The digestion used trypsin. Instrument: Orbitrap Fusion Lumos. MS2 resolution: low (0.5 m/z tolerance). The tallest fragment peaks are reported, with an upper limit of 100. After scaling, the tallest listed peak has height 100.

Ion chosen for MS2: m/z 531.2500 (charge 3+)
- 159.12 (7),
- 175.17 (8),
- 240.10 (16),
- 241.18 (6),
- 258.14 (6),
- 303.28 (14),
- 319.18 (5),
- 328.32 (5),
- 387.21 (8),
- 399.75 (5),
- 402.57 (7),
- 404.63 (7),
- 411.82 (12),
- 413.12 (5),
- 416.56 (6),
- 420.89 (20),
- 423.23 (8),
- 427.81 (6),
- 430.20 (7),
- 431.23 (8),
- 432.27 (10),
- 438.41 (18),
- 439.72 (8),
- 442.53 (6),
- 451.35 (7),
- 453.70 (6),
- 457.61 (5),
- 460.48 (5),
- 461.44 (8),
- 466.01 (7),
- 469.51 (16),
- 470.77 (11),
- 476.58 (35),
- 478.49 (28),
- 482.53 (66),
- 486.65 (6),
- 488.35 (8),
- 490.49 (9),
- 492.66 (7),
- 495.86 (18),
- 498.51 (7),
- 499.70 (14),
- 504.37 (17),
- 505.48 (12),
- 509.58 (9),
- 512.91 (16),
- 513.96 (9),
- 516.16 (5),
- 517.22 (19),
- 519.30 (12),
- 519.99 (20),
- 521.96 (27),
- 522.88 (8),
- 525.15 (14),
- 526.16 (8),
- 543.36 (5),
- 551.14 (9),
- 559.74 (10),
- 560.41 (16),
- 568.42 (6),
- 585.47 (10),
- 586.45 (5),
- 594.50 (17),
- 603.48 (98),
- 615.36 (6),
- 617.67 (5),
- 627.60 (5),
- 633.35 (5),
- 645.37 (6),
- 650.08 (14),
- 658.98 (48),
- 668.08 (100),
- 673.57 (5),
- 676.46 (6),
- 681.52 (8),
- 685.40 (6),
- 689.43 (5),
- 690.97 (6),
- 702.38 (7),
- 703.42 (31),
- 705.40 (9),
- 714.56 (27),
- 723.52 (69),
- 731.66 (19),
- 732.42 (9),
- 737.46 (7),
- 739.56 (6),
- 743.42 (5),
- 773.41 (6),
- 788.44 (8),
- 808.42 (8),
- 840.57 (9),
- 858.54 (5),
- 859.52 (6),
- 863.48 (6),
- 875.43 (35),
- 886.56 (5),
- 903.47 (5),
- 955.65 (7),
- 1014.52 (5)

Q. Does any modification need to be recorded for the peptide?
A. Yes: acetylation on the N-terminus.

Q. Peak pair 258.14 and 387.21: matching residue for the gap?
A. Observed 129.07, residue mass 129.04, matched to glutamate (E).

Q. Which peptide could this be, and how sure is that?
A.
1. (ac)-SQESYDHTAVEKR | 0.99

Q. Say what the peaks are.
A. 175.17 y1, 240.10 b2-H2O, 258.14 b2, 303.28 y2, 387.21 b3, 420.89 y7++, 432.27 y3, 478.49 y8++, 488.35 y12+++, 495.86 b8++, 559.74 y9++, 603.48 y10++, 645.37 b11++, 658.98 y11-H2O++, 668.08 y11++, 703.42 y6, 840.57 y7

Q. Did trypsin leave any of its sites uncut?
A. Missed sites: 1, after K12.

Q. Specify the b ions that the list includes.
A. b2, b3, b8 and b11.

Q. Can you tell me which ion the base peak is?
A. It is y11++ at m/z 668.08: the last 11 residues (ESYDHTAVEKR), charge 2+.